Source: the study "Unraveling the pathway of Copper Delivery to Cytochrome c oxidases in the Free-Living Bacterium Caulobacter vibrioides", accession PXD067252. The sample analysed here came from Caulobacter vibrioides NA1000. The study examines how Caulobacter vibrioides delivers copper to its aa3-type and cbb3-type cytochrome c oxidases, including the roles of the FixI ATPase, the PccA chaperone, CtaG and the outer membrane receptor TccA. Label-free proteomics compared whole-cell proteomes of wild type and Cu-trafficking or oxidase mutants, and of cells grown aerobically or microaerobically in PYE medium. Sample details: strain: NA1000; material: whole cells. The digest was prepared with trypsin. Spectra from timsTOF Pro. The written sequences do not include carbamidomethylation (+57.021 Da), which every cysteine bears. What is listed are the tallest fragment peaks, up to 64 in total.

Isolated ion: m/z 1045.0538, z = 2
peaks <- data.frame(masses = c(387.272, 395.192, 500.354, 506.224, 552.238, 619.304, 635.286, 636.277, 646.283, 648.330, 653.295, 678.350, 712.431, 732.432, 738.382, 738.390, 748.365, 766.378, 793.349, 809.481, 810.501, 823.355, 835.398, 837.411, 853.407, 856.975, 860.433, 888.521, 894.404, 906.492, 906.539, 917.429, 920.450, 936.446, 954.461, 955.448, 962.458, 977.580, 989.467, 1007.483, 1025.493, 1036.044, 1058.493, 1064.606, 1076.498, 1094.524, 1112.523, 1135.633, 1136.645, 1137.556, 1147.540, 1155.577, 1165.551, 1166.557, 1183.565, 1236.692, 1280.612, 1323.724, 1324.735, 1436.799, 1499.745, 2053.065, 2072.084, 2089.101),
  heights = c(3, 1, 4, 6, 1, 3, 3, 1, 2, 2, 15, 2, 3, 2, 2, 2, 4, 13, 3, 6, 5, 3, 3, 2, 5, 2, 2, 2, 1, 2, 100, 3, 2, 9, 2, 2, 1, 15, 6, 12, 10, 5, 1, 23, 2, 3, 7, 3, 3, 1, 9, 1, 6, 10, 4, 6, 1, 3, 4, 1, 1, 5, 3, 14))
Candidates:
1. TFEQFLSTASAPPPDLIVR: 99%
Modifications: none; Calculated monoisotopic mass: 2088.0892 Da; Intensity explained: 79%; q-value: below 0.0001; Species: Caulobacter vibrioides; Measured neutral mass: 2088.093 Da; Order taken from the database: T1-Q4, P14-D15, I17-R19
Peak annotations:
- y8, 906.54
- y10, 1064.61
- y9, 977.58
- b5, 653.30
- parent, 2089.10
- b6, 766.38
- b9-H2O, 1007.48
- b9, 1025.49
- b8-H2O, 936.45
- b10, 1112.52
- b11-H2O, 1165.55
- y12, 1236.69
- y7, 809.48
- b4, 506.22
- b7, 853.41
- parent-H2O++, 1036.04
- b6-H2O, 748.37
- y13 M+1, 1324.74
- y4, 500.35
- b11, 1183.57
- b7-H2O, 835.40
- y11 M+1, 1136.65
- y3, 387.27
- y13, 1323.72
- y11, 1135.63
- b5-H2O, 635.29
- b10-H2O, 1094.52
- y6, 712.43
- b8, 954.46
- y8-H2O, 888.52
- a6, 738.38
- b12, 1280.61
- y14, 1436.80